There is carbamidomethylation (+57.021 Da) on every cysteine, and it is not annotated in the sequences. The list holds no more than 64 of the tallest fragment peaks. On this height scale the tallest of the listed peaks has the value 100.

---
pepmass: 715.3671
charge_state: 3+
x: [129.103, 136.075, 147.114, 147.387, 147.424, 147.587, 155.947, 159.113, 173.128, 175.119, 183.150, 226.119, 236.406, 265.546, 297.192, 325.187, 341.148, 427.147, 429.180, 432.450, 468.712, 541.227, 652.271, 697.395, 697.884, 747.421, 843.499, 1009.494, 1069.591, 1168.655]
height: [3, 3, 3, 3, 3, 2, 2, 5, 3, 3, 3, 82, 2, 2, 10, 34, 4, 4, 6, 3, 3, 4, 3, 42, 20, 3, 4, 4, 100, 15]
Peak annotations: y1 = 147.114; y8 = 843.499; y10 = 1069.591; y11 = 1168.655; y13 2+ = 697.395; b4 = 427.147; y1-H2O = 129.103; PQ internal = 226.119; PQV internal = 325.187; DPQ internal = 341.148
Assignment: [Gln->pyro-Glu]-QAEDPQVPQVPEGPKVEVSK
Conf.: high
Modifications: cyclisation to pyroglutamate on the N-terminus
Intensity explained: 77%
Cleavages seen: 6 of 19
Taxon: Trichoplusia ni
Residues the ladder does not order: Q1-D4, P5-V7, P8-Q9, P11-E12, G13-S19

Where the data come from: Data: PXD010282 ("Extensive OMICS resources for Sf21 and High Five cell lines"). Species in the dataset: Spodoptera frugiperda and Trichoplusia ni. Recorded for this sample: strain: High Five; material: cells; extract: tryptic peptides, high pH reversed-phase prefractionated; method: MaxQuant Andromeda peak list, HCD FTMS. Peptides were produced with trypsin as the protease. The peak lists were processed by MaxQuant, which moves fragments of known charge to their 1+ m/z.